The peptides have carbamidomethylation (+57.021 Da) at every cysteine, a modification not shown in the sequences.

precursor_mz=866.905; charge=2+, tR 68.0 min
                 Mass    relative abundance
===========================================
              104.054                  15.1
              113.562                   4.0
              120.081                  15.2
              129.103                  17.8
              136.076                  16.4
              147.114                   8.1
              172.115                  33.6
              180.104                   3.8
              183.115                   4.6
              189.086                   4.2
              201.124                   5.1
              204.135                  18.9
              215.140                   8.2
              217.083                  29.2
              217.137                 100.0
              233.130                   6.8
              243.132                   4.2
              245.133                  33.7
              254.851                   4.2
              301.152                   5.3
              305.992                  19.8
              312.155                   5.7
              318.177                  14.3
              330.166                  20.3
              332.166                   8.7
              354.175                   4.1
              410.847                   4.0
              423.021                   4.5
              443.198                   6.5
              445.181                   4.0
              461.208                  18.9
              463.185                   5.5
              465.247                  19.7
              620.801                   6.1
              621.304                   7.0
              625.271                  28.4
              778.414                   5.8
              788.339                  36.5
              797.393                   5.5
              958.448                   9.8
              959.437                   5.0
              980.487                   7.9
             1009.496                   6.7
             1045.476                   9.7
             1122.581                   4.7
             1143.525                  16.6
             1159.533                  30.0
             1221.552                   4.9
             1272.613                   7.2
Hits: {"MISEINSGIYCFNGK": "99%"}
Modifications: only the fixed ones; Calculated mass: 1731.7960 Da; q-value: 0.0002; Protein match: Bifunctional protein GlmU (glmU, Q181B4); Position in protein: 163-177; Taxon: Clostridioides difficile; Measured neutral mass: 1731.795 Da; Stretches of unproven order: M1-I2, G8-I9
Explained peaks: 147.11 -> y1; 204.14 -> y2; 318.18 -> y3; 465.25 -> y4; 625.27 -> y5; 788.34 -> y6; 958.45 -> y8; 1045.48 -> y9; 1159.53 -> y10; 1272.61 -> y11; 245.13 -> b2; 332.17 -> b3; 461.21 -> b4; 129.10 -> y1-18; 301.15 -> y3-17; 443.20 -> b4-18; 217.14 -> a2; 183.12 -> int IS-18; 189.09 -> int SE-28; 201.12 -> int IS; 217.08 -> int SE; 312.16 -> int ISE-18; 330.17 -> int ISE; 104.05 -> Imm-M; 120.08 -> Imm-F; 136.08 -> Imm-Y

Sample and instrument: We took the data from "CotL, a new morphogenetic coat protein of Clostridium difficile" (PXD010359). In terms of species, the sample is from Clostridioides difficile 630. The sample: strain: 630; material: spores; extract: total spore proteins, urea 8 M. The peptides come from proteins digested with trypsin. MS instrument: Q Exactive HF | fragmentation: HCD.